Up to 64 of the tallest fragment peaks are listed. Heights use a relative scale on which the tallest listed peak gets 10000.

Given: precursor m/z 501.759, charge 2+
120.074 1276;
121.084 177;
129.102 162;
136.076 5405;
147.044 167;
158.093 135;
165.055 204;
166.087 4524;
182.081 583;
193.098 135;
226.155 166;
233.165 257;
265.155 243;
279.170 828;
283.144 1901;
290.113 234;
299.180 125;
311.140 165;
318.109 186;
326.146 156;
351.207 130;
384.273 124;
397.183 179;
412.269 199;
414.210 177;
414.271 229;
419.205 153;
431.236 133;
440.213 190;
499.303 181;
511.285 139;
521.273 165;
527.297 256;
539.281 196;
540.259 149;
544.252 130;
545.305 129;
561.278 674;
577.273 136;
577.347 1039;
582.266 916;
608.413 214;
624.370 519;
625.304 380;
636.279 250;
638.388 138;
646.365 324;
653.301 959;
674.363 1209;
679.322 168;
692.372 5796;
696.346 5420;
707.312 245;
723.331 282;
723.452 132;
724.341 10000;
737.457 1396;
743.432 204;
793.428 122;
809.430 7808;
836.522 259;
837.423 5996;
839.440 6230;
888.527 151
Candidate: YFDRAALF
Probability: 99%
Modifications: none
Theoretical neutral mass: 1001.4971 Da
Matched intensity: 84%
From protein: WD repeat-containing protein 11 (WDR11, Q9BZH6)
Residues: 1149-1156
Order taken from the database: none
Fragment matches:
mz,ion
136.076,immonium Y
166.087,y1
279.170,y2
283.144,a2
299.180,int(RAA)
311.140,b2
412.269,int(RAAL)
414.210,int(DRAA)
419.205,int(FDR)
577.347,y5
582.266,b4
625.304,a5
636.279,b5-NH3
653.301,b5
674.363,y6-H2O
692.372,y6
696.346,a6
707.312,b6-NH3
724.341,b6
809.430,a7
837.423,b7
839.440,y7

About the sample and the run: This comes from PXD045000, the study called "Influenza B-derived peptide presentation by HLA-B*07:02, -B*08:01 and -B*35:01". Sampled organism(s): Homo sapiens. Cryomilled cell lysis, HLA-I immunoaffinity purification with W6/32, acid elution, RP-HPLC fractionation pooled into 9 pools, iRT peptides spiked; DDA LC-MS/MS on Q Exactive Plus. Recorded for this sample: strain: C1R.B*35:01; material: B-lymphoblastoid cells; genotype: transfected with HLA-B*35:01; treatment: uninfected; extract: HLA class I peptides immunopurified with W6/32 antibody; fraction: pool 6. Protease treatment was omitted before the peptides were measured.